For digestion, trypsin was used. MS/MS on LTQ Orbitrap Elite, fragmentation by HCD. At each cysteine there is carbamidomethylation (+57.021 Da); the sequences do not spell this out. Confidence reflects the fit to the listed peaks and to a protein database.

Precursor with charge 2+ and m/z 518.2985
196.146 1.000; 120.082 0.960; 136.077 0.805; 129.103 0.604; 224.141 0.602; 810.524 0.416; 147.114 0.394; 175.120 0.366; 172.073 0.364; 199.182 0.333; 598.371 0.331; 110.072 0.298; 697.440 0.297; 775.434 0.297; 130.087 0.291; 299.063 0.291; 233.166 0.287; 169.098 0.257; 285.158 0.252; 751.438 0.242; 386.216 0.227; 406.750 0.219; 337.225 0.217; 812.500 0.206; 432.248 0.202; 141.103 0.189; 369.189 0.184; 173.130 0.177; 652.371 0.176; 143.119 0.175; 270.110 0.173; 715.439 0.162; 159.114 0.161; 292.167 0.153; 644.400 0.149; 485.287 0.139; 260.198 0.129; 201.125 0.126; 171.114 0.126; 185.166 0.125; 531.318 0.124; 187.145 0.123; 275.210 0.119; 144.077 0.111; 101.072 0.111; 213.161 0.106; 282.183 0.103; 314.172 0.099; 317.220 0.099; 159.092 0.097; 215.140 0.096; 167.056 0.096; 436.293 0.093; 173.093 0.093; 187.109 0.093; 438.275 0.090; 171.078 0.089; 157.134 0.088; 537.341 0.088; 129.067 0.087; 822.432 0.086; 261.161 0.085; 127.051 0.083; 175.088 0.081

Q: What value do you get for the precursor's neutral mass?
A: Taking the proton mass 1.00728 off the m/z and then multiplying by 2 gives 1034.582 Da.

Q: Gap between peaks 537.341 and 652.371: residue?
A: It works out to 115.030, which fits aspartate (D) (residue mass 115.027).

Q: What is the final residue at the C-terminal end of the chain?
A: Residue: lysine (K).

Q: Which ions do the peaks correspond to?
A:
ion	m/z
y1+	147.114
y2+	275.210
y3+	438.275
y4+	537.341
y5+	652.371
y6+	751.438
b2+	172.073
b3+	285.158
y1-H2O+	129.103
y1-NH3+	130.087
a2+	144.077
internal VDV	314.172
imm. Y	136.077

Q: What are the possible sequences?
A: NGLVDVYKK, 0.99